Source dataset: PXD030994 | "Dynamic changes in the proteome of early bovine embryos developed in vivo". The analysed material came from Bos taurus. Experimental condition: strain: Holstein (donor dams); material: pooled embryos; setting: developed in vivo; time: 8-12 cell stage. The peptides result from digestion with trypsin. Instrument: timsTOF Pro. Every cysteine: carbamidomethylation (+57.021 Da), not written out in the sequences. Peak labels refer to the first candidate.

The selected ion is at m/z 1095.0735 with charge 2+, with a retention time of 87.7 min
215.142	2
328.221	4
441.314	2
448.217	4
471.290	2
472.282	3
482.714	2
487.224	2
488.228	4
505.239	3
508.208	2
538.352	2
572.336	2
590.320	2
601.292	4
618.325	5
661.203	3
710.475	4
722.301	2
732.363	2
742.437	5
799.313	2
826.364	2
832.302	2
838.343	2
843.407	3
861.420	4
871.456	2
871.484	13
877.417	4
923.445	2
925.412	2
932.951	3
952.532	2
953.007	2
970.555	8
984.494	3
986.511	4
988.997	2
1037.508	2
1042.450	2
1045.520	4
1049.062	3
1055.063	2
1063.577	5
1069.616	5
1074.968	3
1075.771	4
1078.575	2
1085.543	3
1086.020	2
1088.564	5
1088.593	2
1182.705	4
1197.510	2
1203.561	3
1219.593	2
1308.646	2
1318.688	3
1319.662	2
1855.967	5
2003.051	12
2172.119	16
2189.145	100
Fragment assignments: 471.290 = y4 | 572.336 = y5 | 742.437 = y7 | 871.484 = y8 | 970.555 = y9 | 1069.616 = y10 | 1182.705 = y11 | 1855.967 = y17 | 2003.051 = y18 | 448.217 = b4 | 505.239 = b5 | 618.325 = b6 | 732.363 = b7 | 1219.593 = b11 | 1318.688 = b12 | 952.532 = y9-H2O | 487.224 = b5-H2O | 601.292 = b6-NH3 | 843.407 = b8-NH3 | 2189.145 = parent
Candidates, best first:
#1 SVFNGLNQM(ox)IVVELGTNPLK - almost certain
Formula: C97H161N25O30S; Theoretical neutral mass: 2188.1562 Da; Precursor error: -10.8 ppm; Intensity explained: 58%; Bonds covered: 13 of 19; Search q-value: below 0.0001; Species: Bos taurus